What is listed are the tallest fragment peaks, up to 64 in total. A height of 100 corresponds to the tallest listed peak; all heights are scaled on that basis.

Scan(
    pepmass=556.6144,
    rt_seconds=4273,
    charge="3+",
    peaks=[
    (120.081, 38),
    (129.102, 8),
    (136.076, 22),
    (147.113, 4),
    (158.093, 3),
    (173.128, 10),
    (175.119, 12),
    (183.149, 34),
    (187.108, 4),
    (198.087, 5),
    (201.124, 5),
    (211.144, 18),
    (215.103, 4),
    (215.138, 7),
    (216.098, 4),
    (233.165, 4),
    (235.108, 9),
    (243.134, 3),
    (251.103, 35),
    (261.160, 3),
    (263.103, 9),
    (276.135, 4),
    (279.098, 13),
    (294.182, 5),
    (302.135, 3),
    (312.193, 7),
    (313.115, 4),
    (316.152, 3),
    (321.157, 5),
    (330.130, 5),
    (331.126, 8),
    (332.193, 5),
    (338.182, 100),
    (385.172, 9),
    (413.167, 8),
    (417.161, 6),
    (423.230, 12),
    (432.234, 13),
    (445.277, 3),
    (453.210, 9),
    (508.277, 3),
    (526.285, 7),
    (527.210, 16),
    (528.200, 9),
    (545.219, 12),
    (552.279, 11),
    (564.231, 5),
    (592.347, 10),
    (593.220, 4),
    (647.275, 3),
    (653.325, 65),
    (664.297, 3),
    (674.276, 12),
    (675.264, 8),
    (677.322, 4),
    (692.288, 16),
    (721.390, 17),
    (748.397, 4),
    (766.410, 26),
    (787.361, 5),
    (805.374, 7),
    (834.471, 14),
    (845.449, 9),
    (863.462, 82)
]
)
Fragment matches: 175.119 y1 +R, 338.182 y2 +Y, 453.210 y3 +D, 552.279 y4 +V, 653.325 y5 +T, 766.410 y6 +L, 863.462 y7 +P, 432.234 y7 2+, 216.098 b2 +QS, 331.126 b3 +D, 545.219 b5 +VD, 692.288 b6 +F, 805.374 b7 +L, 158.093 y1-NH3, 321.157 y2-NH3, 748.397 y6-H2O, 845.449 y7-H2O, 423.230 y7-H2O 2+, 198.087 b2-H2O, 313.115 b3-H2O, 413.167 b4-NH3, 527.210 b5-H2O, 528.200 b5-NH3, 674.276 b6-H2O, 675.264 b6-NH3, 787.361 b7-H2O, 664.297 a6, 173.128 TV-CO internal, 183.149 LP-CO internal, 187.108 DV-CO internal, 201.124 TV internal, 211.144 LP internal, 215.103 DV internal, 215.138 LT internal, 233.165 FL-CO internal, 235.108 DF-CO internal, 251.103 DY-CO internal, 261.160 FL internal, 263.103 DF internal, 279.098 DY internal, 294.182 PLT-H2O internal, 302.135 SDV internal, 312.193 PLT internal, 316.152 TVD internal, 330.130 DVD internal, 417.161 SDVD internal, 526.285 PLTVD internal, 120.081 imm(F), 136.076 imm(Y)
Best match: QSDVDFLPLTVDYR
Estimated confidence: high
Chemical formula: C75H114N18O25 | Calculated mass: 1666.8203 Da | Error: +0.7 ppm | Bonds covered: 11 of 13 | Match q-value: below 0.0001 | Measured neutral mass: 1666.821 Da | Residues whose order the peaks leave open: Q1-S2, V4-D5

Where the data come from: The sample is from Maribacter sp. MAR_2009_72. Sample details: strain: MAR_2009_72 (DSM 29384); material: cells; medium: HaHa_100V with 0.3 g/L casamino acids; treatment: galactose; dose: 2 g/L; time: harvest at OD600 0.25. Protein digestion was performed with trypsin. These are HCD spectra acquired on Q Exactive HF.